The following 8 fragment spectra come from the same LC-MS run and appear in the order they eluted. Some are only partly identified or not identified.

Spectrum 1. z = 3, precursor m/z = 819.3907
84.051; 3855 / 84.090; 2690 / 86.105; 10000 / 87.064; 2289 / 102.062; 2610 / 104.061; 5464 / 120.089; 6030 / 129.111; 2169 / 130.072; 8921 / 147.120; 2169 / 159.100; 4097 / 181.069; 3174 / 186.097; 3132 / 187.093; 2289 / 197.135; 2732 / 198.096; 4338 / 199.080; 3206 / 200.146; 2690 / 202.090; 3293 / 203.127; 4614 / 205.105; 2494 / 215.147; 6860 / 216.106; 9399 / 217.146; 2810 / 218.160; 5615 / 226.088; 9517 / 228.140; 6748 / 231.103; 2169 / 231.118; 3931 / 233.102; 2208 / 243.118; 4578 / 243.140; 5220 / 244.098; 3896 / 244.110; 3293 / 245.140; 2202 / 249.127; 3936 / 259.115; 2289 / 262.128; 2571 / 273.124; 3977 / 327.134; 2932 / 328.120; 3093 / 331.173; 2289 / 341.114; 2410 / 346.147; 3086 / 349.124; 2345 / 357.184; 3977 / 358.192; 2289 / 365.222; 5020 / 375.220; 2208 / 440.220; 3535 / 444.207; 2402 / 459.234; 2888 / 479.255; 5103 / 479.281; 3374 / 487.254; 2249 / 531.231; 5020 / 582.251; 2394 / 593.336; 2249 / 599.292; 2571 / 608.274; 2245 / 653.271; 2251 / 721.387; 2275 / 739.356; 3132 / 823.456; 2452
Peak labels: -
Possible identities: unassigned

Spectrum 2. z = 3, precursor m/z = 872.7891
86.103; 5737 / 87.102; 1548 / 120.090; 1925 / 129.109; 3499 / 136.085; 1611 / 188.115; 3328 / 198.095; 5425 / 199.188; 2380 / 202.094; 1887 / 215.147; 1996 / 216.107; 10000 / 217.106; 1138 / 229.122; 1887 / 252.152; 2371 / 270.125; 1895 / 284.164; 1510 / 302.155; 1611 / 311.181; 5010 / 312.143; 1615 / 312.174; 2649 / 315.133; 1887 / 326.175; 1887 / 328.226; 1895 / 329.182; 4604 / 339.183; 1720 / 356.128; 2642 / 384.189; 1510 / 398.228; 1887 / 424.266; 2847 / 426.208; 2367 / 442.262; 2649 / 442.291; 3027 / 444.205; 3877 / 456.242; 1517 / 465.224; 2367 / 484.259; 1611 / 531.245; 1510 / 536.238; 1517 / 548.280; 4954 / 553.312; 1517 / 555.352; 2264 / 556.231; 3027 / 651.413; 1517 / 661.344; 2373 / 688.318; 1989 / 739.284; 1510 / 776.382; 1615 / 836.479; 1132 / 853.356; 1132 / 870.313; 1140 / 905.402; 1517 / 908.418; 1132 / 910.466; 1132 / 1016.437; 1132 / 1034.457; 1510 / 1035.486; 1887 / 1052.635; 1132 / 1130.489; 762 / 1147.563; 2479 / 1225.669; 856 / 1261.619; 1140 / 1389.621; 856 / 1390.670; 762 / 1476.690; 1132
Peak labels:
776.382: y7
1034.457: y9 +EE
1147.563: y10 +L
329.182: b3 +NTI
442.262: b4 +L
555.352: b5 +I
444.205: y4-H2O
531.245: y5-H2O
1016.437: y9-H2O
651.413: b6-NH3
Possible identities:
* NTILILTSNVASGALLEENLSEADK via the M+1 peak [about even]
* NTILILTSNVASGALLEEDLSEADK [less likely]
The evidence is split between these peptides.

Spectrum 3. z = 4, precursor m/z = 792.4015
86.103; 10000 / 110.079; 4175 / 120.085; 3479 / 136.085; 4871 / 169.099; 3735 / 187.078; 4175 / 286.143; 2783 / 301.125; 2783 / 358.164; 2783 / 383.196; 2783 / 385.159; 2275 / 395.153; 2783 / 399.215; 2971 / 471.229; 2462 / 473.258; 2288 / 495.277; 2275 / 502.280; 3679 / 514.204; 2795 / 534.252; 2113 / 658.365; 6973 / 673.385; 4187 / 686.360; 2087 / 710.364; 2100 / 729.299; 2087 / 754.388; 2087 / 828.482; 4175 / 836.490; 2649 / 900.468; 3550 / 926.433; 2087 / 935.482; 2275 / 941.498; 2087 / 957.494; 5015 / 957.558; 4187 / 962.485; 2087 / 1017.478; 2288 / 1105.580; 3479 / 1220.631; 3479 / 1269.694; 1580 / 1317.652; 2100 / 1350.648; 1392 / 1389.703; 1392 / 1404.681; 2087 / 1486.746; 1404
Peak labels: -
Possible identities: unidentified

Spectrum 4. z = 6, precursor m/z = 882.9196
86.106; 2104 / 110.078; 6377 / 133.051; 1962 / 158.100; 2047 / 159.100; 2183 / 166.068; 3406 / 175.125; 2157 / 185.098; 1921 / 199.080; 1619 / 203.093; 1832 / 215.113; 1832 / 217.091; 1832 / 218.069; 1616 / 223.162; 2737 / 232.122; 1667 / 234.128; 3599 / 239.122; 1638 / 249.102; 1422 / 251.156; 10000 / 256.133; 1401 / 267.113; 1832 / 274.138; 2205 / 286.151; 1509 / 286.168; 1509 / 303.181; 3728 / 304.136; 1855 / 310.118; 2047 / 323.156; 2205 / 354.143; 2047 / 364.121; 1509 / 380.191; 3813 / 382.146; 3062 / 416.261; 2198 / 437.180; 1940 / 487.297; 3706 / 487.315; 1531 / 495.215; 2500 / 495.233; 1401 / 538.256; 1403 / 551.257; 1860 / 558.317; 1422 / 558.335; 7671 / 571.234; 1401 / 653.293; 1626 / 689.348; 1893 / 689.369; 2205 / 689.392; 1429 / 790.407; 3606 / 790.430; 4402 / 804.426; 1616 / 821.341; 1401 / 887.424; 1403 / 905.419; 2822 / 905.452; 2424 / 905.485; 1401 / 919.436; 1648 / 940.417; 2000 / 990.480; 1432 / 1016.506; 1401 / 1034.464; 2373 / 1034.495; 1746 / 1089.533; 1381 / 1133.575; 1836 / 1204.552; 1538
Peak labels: -
Possible identities: unknown

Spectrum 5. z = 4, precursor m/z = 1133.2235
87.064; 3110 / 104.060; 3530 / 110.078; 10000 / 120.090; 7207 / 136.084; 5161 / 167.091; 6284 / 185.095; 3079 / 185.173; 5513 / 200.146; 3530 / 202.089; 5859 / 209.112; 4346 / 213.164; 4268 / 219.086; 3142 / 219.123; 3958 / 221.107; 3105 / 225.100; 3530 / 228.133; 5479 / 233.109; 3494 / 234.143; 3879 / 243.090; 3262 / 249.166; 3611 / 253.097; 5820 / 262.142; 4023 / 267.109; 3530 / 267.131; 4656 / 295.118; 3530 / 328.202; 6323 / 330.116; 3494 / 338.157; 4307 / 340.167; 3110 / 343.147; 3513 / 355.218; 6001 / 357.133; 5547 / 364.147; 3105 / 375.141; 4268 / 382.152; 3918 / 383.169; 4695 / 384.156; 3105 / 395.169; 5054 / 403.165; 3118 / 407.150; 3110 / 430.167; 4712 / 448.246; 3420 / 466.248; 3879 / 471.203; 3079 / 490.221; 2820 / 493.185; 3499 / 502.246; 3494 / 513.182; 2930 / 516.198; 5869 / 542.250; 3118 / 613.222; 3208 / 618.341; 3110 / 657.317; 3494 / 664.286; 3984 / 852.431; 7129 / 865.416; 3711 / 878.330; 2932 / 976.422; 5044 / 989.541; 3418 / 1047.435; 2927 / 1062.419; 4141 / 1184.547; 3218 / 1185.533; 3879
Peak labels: -
Possible identities: unknown

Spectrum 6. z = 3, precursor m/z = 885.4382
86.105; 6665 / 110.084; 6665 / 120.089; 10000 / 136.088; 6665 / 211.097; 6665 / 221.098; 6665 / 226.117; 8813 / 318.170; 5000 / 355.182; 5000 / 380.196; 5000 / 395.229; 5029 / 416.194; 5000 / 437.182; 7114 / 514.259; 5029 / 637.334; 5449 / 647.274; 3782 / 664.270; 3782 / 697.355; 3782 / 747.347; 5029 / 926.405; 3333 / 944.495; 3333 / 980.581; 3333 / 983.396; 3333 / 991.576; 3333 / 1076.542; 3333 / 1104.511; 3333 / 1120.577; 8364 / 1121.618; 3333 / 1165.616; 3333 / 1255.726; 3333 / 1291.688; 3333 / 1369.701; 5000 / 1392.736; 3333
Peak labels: -
Possible identities: no peptide assigned

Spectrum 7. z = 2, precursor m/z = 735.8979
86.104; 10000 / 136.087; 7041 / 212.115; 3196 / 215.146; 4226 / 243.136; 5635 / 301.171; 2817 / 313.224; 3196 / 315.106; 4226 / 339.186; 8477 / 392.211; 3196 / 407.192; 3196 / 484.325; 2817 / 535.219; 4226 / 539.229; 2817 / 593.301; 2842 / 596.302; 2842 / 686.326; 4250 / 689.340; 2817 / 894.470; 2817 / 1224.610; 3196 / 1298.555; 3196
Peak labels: -
Possible identities: no peptide assigned

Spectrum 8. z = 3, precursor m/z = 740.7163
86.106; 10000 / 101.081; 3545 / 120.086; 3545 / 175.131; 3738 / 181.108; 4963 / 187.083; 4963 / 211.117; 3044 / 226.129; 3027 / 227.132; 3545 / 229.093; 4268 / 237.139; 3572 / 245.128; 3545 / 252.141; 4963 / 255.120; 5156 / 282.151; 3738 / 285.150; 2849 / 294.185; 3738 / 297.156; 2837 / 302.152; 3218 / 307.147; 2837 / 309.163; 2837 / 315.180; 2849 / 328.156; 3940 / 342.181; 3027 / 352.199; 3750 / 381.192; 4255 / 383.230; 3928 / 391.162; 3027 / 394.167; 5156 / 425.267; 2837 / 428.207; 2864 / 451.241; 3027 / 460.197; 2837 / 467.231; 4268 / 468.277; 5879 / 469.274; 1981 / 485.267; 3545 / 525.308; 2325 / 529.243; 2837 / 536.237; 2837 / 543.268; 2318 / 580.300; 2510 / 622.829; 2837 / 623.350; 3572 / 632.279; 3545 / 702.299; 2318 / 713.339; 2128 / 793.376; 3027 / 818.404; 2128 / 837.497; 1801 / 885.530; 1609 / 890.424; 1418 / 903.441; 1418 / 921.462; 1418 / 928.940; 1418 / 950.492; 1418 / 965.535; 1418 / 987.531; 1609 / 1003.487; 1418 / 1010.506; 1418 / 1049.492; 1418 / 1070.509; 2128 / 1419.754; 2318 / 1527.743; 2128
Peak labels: -
Possible identities: unassigned

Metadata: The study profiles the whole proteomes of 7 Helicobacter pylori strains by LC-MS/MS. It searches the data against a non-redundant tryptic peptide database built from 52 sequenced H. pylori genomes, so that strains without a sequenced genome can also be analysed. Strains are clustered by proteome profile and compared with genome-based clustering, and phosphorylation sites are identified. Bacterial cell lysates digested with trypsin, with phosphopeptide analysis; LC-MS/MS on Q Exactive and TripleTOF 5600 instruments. Experimental condition: organism: Helicobacter pylori. Cleaved with trypsin.